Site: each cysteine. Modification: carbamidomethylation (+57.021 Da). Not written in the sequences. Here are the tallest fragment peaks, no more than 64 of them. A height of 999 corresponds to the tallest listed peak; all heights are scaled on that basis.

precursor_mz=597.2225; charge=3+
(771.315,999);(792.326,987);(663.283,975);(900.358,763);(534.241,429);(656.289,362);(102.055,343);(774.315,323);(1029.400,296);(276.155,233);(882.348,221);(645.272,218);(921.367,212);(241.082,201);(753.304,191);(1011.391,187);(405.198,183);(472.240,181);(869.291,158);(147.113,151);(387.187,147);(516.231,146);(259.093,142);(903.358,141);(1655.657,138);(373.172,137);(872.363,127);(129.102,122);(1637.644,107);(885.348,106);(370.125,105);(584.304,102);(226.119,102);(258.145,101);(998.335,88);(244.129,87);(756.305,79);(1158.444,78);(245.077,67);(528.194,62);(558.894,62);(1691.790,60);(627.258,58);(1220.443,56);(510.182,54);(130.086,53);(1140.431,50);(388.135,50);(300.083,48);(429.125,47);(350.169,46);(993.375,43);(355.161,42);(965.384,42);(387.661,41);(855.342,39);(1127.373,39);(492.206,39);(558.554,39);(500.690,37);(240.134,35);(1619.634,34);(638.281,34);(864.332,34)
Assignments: 147.113 -> y1 +K, 276.155 -> y2 +E, 405.198 -> y3 +E, 534.241 -> y4 +E, 663.283 -> y5 +E, 792.326 -> y6 +E, 921.367 -> y7 +E, 244.129 -> b2 +DK, 373.172 -> b3 +E, 472.240 -> b4 +V, 869.291 -> b7 +S[+79.9663]DD, 998.335 -> b8 +E, 1127.373 -> b9 +E, 129.102 -> y1-H2O, 130.086 -> y1-NH3, 258.145 -> y2-H2O, 387.187 -> y3-H2O, 516.231 -> y4-H2O, 645.272 -> y5-H2O, 774.315 -> y6-H2O, 387.661 -> y6-H2O^2+, 903.358 -> y7-H2O, 510.182 -> y8-NH3^2+, 1220.443 -> y10-H3PO4, 226.119 -> b2-H2O, 355.161 -> b3-H2O, 656.289 -> b6-H3PO4, 771.315 -> b7-H3PO4, 900.358 -> b8-H3PO4, 1029.400 -> b9-H3PO4, 1158.444 -> b10-H3PO4, 241.082 -> EE-H2O internal, 245.077 -> DE internal, 259.093 -> EE internal, 370.125 -> EEE-H2O internal, 388.135 -> EEE internal, 102.055 -> immonium E
Possible sequences:
1) DKEVS[+79.9663]DDEEEEEEK (prob. 99%)
Molecular formula: C67H105N16O39P | Error: -0.3 ppm | Cleavages seen: 10 of 13 | Organism: Exaiptasia diaphana | Order taken from the database: D1-K2, S5-D7

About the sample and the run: Organism: Exaiptasia diaphana. Urea lysis, FASP trypsin/Lys-C digestion, high pH reversed-phase fractionation, TiO2 phosphopeptide enrichment, nanoLC on C18 with Q Exactive HF (DDA) or Orbitrap Fusion Lumos (DIA). Conditions of this sample: material: whole anemones; extract: TiO2 phosphopeptide enrichment after high pH fractionation. The digest was prepared with trypsin. The peak lists were processed by MaxQuant, which moves fragments of known charge to their 1+ m/z.